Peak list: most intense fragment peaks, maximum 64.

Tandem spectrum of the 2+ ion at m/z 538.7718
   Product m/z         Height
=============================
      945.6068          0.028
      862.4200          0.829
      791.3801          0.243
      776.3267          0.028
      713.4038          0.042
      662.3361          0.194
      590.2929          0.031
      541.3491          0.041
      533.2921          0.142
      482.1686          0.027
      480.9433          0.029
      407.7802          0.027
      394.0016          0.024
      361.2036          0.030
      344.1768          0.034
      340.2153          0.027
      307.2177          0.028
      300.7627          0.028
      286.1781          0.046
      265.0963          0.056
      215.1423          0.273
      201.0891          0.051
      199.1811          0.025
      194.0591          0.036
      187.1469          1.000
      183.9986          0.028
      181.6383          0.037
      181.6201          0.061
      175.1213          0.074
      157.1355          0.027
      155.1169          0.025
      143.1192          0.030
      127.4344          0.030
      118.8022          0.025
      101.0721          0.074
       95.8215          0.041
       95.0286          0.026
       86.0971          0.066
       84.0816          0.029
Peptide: TLAEETAWR, 99%
Modified residues: none
Chemical formula: C47H73N13O16
Monoisotopic mass: 1075.5298 Da
Precursor error: -0.7 ppm
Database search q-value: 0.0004
Measured neutral mass: 1075.529 Da
Identified fragments: 86.0971 = imm L/I, 175.1213 = y(1), 187.1469 = a(2), 201.0891 = internal-AE, 215.1423 = b(2), 286.1781 = b(3), 344.1768 = y(2)-NH3, 361.2036 = y(2), 533.2921 = y(4), 662.3361 = y(5), 791.3801 = y(6), 862.4200 = y(7)

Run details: The sample was prepared from Arabidopsis thaliana. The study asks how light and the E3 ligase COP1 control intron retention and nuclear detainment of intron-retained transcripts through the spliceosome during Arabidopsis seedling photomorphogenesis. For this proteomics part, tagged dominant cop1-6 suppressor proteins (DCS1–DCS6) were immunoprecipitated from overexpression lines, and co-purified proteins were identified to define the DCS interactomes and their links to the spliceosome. Conditions of this sample: genotype: DCS3 overexpression (HA tag); treatment: immunoprecipitation bait DCS3 (HA tag). Digested with trypsin. Peptides were fragmented with HCD and the spectra were recorded on Orbitrap Fusion.